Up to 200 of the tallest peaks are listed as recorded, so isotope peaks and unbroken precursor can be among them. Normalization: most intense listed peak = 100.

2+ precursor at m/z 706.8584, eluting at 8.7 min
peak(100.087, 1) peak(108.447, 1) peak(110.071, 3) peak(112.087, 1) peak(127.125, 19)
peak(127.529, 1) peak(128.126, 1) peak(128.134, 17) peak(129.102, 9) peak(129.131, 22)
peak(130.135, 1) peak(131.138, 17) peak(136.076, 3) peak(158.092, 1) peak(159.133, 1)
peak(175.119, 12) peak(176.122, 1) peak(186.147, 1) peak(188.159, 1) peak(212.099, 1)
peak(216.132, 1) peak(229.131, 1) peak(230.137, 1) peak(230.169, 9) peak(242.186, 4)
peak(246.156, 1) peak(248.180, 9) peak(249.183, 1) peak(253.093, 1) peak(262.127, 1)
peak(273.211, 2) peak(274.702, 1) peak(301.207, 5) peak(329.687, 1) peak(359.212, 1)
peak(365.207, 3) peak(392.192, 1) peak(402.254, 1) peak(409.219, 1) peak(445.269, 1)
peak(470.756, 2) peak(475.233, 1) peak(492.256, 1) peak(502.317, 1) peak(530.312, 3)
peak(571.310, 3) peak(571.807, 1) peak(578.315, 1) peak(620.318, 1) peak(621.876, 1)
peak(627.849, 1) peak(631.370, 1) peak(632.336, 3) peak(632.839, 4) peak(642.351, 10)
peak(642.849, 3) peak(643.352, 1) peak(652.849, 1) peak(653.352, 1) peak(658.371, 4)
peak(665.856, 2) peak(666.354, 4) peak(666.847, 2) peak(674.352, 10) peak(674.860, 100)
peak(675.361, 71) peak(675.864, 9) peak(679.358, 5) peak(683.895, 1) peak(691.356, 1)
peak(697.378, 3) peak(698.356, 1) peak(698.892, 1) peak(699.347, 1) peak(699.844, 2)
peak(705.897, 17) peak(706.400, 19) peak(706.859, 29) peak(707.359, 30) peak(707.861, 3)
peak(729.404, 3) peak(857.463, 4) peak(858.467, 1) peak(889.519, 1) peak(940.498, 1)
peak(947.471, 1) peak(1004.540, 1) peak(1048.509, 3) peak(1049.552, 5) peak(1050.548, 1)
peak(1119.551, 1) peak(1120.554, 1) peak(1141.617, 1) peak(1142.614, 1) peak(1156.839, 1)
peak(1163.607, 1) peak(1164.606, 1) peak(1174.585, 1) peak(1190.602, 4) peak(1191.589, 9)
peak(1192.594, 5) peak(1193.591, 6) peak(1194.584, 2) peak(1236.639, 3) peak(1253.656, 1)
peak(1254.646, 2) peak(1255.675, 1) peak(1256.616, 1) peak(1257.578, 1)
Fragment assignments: 175.119 -> y1 | 246.156 -> y2 | 409.219 -> y3 | 301.207 -> b1 | 402.254 -> b2 | 530.312 -> b3 | 658.371 -> b4 | 729.404 -> b5 | 857.463 -> b6 | 158.092 -> y1-NH3 | 229.131 -> y2-NH3 | 392.192 -> y3-NH3 | 492.256 -> y4-CH4SO | 947.471 -> y8-CH4SO | 1048.509 -> y9-CH4SO | 940.498 -> b7-CH4SO | 273.211 -> a1 | 502.317 -> a3 | 674.860 -> precursor-CH4SO++ | 706.859 -> precursor++ | 112.087 -> immonium R-NH3 | 136.076 -> immonium Y | 230.169 -> tag ion | 127.125 -> tag reporter | 128.126 -> tag reporter | 128.134 -> tag reporter | 129.131 -> tag reporter | 130.135 -> tag reporter | 131.138 -> tag reporter | 176.122 -> y1 isotope | 675.361 -> precursor-CH4SO++ isotope | 675.864 -> precursor-CH4SO++ 2nd isotope | 707.359 -> precursor++ isotope | 707.861 -> precursor++ 2nd isotope | 858.467 -> b6 isotope
Candidate: [TMT6plex]-ATQQAQM[Oxidation]YAR
Confidence: 90%
Mods: a TMT 6/10/11-plex tag on the N-terminus and oxidation on M7 | Elemental formula: C56[13C]4H98N17[15N]O19S | Mass error: -4.1 ppm | Intensity explained: 66% | Cleavages seen: 9 of 9

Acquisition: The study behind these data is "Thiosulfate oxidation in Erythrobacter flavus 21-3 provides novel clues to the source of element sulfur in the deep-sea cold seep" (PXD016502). Derived from Qipengyuania flava. Recorded for this sample: strain: 21-3; genome: CP032228; material: cells; genotype: wild type; medium: 2216E marine broth in artificial seawater. The proteins had been digested by trypsin. MS/MS on Q Exactive Plus, fragmentation by HCD.